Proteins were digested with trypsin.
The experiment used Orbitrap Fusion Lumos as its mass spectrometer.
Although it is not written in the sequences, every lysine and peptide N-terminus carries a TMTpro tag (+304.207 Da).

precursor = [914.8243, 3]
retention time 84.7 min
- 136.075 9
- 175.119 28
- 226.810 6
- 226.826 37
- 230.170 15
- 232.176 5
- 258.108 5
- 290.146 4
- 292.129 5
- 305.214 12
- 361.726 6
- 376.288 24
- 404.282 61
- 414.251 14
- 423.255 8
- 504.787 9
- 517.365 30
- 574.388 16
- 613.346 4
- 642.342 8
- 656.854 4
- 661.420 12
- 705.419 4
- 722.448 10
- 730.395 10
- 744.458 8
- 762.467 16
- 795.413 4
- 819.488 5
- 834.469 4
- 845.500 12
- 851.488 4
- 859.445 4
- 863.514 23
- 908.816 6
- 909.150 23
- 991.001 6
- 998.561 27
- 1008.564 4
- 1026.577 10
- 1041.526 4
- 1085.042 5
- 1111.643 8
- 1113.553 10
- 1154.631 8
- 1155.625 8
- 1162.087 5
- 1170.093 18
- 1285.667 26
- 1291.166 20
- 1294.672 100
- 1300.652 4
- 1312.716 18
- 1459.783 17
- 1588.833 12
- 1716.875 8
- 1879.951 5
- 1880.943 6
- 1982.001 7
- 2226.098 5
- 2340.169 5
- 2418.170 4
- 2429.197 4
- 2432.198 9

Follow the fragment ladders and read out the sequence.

At charge 3+, a precursor m/z of 914.8243 gives a neutral mass of 2741.451 Da.

y fragments, read from the C-terminus, starting with one water and one proton (19.018):
y1 175.119: +156.101 = R
y2 290.146: +115.027 = D
y3 722.448: +432.302 = K(+304.21)
y4 851.488: +129.040 = E
y5 998.561: +147.073 = F
y6 1111.643: +113.082 = L/I
y8 1312.716: +201.073 = a gap consistent with N + S
y9 1459.783: +147.067 = F
y10 1588.833: +129.050 = E
y11 1716.875: +128.042 = Q
y12 1879.951: +163.076 = Y
y? 2226.098: +346.147 = an unresolved gap
Last y -> MH+ (whole peptide): 516.36 = a gap consistent with L/I + V, after taking off the terminal +304.21

b series, N-terminal end first, starting from the mass of a proton (1.007):
b1 404.282: +403.275 = V with the terminal +304.21
b2 517.365: +113.083 = L/I
b3 574.388: +57.023 = G
b4 661.420: +87.032 = S
b5 762.467: +101.047 = T
b6 863.514: +101.047 = T
b7 1026.577: +163.063 = Y
b8 1154.631: +128.054 = Q

Sequence with mass gaps: VLGSTTYQEF[201.073]LFEKDR. L is written for L/I.

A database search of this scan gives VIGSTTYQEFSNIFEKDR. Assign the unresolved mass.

SN accounts for the 201.073 gap (calc. 201.075).
Calculated mass 2741.452 Da; observed 2741.451 Da.

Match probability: 0.99
Ion assignments: 136.075 (immonium Y) | 175.119 (y1) | 258.108 (int. QE) | 290.146 (y2) | 292.129 (int. YQ) | 305.214 (tag ion) | 361.726 (y3^2+) | 376.288 (a1) | 404.282 (b1) | 517.365 (b2) | 574.388 (b3) | 613.346 (y7^2+) | 661.420 (b4) | 705.419 (y3-NH3) | 722.448 (y3) | 730.395 (y9^2+) | 744.458 (b5-H2O) | 762.467 (b5) | 834.469 (y4-NH3) | 845.500 (b6-H2O) | 851.488 (y4) | 863.514 (b6) | 908.816 (prec-H2O^3+) | 909.150 (prec-NH3^3+) | 991.001 (y13^2+) | 998.561 (y5) | 1008.564 (b7-H2O) | 1026.577 (b7) | 1041.526 (y14^2+) | 1085.042 (y15^2+) | 1111.643 (y6) | 1113.553 (y16^2+) | 1154.631 (b8) | 1155.625 (b8 M+1) | 1170.093 (y17^2+) | 1312.716 (y8) | 1459.783 (y9) | 1588.833 (y10) | 1716.875 (y11) | 1879.951 (y12) | 1880.943 (y12 M+1) | 2226.098 (y16)